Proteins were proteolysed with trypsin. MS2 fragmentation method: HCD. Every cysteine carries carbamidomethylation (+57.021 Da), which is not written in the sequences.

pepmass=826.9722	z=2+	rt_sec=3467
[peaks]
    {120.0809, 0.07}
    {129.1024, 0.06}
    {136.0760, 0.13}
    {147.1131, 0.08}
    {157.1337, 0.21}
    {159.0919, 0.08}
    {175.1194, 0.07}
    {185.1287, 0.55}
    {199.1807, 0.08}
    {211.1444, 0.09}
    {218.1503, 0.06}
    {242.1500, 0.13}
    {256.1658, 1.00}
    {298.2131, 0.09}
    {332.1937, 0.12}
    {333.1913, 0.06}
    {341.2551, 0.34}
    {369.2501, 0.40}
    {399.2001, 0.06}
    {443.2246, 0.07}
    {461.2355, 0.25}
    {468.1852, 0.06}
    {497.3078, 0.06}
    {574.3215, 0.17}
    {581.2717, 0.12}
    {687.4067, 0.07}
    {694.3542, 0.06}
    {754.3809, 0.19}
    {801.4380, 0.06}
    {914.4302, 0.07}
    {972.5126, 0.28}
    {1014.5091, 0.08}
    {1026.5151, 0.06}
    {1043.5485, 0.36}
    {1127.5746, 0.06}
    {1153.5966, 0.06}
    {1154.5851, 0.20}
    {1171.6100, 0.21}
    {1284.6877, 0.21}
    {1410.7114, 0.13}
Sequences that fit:
  IAAIIQAGNNLIENAK	confident, 99%
Modified residues: none; Formula: C72H125N21O23; Intensity explained: 77%; Cleavages seen: 12 of 15; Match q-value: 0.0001; Measured neutral mass: 1651.930 Da
Peak identities:
256.1658	b3+
185.1287	b2+
369.2501	b4+
1043.5485	y10+
341.2551	a4+
972.5126	y9+
461.2355	y4+
157.1337	a2+
1171.6100	y11+
1284.6877	y12+
1154.5851	y11-NH3+
574.3215	y5+
242.1500	int IQ
332.1937	y3+
298.2131	int AII
147.1131	y1+
687.4067	y6+
443.2246	y4-H2O+
218.1503	y2+
399.2001	int GNNL
1153.5966	y11-H2O+
1026.5151	y10-NH3+
129.1024	y1-H2O+